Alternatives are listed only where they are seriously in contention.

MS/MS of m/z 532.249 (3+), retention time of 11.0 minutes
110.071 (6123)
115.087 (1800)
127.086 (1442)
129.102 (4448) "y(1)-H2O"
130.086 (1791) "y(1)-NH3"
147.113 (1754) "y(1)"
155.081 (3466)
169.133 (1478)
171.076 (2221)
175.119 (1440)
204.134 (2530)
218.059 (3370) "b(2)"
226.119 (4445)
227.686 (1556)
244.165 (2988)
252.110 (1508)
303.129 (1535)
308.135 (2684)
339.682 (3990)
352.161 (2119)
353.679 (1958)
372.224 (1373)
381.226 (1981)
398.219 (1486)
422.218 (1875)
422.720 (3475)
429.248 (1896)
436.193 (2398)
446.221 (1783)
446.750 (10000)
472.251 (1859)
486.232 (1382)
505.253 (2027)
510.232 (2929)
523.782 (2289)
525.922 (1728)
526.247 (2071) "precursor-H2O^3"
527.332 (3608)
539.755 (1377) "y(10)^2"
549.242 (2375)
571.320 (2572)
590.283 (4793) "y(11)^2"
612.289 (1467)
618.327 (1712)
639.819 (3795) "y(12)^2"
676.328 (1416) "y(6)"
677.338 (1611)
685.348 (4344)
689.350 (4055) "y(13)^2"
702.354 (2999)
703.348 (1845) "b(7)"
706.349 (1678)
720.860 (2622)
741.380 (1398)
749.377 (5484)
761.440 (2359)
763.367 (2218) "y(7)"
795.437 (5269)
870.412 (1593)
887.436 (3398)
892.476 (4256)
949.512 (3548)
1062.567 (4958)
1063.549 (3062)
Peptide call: GC(+57.02)VVTSVESNSN(+0.98)GRK, 60%; else GC(+57.02)VVTSVESN(+0.98)SNGRK, 25%
Too few site-determining ions to place the modification firmly.
Source protein: Pleckstrin (PLEK, P08567); Species: Homo sapiens

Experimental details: Sample from Homo sapiens. Recorded for this sample: material: colon biopsy tissue; clinical group: severe ulcerative colitis; treatment: none (no infliximab history). Digestion: trypsin. The instrument in this experiment was Orbitrap Exploris 480; ions were fragmented by HCD.